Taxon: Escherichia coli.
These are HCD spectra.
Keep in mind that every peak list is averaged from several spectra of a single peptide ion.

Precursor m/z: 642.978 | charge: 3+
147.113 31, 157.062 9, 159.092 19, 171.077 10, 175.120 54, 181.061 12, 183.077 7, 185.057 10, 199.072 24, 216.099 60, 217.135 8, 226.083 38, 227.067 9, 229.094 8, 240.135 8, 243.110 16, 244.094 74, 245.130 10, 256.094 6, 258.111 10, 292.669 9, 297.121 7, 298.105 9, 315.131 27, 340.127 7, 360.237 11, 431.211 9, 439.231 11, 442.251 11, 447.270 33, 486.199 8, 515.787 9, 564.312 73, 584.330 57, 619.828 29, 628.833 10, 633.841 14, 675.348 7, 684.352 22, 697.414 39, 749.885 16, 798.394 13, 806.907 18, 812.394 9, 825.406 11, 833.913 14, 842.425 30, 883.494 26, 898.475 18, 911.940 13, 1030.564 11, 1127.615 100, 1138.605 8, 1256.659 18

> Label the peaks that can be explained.
159.092	W immonium
175.120	y1
216.099	a2
217.135	internal-PF-CO
226.083	b2-H2O
227.067	b2-NH3
229.094	internal-NN
243.110	internal-NQ
244.094	b2
245.130	internal-PF
258.111	internal-QE
292.669	y5++
297.121	b3-H2O
298.105	b3-NH3
315.131	b3
360.237	y3
431.211	internal-PFW
442.251	y7++
447.270	y4
486.199	internal-NNQE
515.787	y8++
564.312	y9++
584.330	y5
619.828	y10-H2O++
628.833	y10++
684.352	y11-NH3++
697.414	y6
749.885	y12++
798.394	y13-NH3++
806.907	y13++
833.913	y14-NH3++
842.425	y14++
883.494	y7
1030.564	y8
1127.615	y9
1256.659	y10

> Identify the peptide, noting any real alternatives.
NEANNQEPFWLHSGKR (prob. 99%)

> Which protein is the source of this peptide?
Inorganic triphosphatase (ygiF, P30871), residues 418 to 433.

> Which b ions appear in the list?
b2 and b3.